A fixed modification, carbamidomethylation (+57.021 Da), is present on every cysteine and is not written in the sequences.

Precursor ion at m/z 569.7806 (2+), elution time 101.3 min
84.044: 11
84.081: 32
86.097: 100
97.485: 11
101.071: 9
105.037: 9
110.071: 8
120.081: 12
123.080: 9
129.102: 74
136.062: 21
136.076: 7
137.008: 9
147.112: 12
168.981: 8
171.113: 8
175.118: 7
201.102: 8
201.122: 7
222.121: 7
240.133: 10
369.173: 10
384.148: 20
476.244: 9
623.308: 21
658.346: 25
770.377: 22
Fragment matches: a1 84.044, immonium K-NH3 84.081, immonium Q 101.071, immonium F 120.081, y1 175.118, b2-H2O 222.121, b2 240.133, b3 369.173, y4 476.244, y5 623.308, y6 770.377
Putative peptide: [-17.0265]-QKEFFDSVR
Probability correct: 99%
Calculated monoisotopic mass: 1137.5455 Da | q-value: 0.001 | Taxon: Macaca mulatta | Neutral mass: 1137.547 Da | Stretches of unproven order: Q1-K2, D6-V8

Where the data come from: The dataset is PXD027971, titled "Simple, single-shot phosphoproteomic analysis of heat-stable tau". The study's record names Macaca mulatta and Rattus norvegicus. Conditions of this sample: material: dorsolateral prefrontal cortex; time: 7 years of age; age group: young; extract: heat-stable fraction, total lysate (unenriched). Protease used: trypsin. MS used: Q Exactive.